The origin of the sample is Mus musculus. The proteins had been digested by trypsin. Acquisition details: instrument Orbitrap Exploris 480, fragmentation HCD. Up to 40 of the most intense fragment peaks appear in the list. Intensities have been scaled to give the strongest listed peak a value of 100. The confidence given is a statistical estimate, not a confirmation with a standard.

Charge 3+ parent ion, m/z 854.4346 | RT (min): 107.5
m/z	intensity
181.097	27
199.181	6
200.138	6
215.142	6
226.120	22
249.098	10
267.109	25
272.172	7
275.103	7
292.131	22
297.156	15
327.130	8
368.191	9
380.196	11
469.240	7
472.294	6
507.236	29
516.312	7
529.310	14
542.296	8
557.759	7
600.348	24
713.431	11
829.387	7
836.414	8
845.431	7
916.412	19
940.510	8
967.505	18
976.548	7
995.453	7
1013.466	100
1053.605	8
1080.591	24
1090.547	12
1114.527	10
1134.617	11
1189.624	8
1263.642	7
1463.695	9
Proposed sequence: GPGDVVSIEILPGAAATPSGDDAQAPR
Probability: 0.90
Runners-up: n/a
Elemental formula: C109H177N31O40 | Precursor error: +2.0 ppm | Bond coverage: 8 of 26 | Protein match: Formin-like protein 1 (Fmnl1, Q9JL26) | Measured neutral mass: 2560.282 Da
Ions assigned:
internal-PGA	226.120
y2	272.172
internal-QAP	297.156
b4	327.130
internal-AQAP	368.191
internal-PGAAAT	469.240
y10++	507.236
y11++	557.759
y8	829.387
b9-H2O	836.414
y18-H2O++	845.431
y9	916.412
b10	967.505
y10-H2O	995.453
y10	1013.466
b11	1080.591
y11	1114.527
y16-H2O	1463.695